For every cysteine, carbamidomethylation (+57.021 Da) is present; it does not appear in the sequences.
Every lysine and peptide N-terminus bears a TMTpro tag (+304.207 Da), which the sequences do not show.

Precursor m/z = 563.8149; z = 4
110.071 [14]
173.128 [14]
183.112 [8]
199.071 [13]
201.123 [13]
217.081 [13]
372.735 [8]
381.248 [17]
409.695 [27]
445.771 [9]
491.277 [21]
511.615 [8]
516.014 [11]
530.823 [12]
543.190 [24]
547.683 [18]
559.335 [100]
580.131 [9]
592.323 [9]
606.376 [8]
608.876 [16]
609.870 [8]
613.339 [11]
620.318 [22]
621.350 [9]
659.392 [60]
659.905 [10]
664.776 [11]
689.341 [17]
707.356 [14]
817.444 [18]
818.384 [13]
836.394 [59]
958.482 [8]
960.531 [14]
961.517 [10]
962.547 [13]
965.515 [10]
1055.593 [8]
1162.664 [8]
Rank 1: GEESEVTVGGLEPGRK [99%]
Formula: C84[13C]14H164N22[15N]4O33; Monoisotopic mass: 2251.2305 Da; Share of listed intensity explained: 61%; Backbone bonds with an ion: 9 of 15; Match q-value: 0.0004; From protein: Tenascin-X (TNXB, P22105); Protein's organism: Homo sapiens; Precursor neutral mass: 2251.230 Da; Order not fixed by the main ion series: G1-E2, T7-V8, G10-L11, P13-K16
Peak identities: VT-CO internal = 173.13, VT-H2O internal = 183.11, ES-H2O internal = 199.07, VT internal = 201.12, ES internal = 217.08, y4-NH3++ = 372.74, y4++ = 381.25, y5++ = 445.77, b2 = 491.28, y7++ = 530.82, y8++ = 559.34, a3 = 592.32, b3 = 620.32, y10++ = 659.39, b4-H2O = 689.34, b4 = 707.36, b5-H2O = 818.38, b5 = 836.39

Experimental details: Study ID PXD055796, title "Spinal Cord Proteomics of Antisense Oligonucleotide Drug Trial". Species of origin: Homo sapiens. Experimental condition: run type: fraction series; material: spinal cord tissue; extract: high-pH reversed-phase peptide fraction; fraction: 58. Protease used: trypsin. Fragmentation: HCD; instrument: Orbitrap Astral.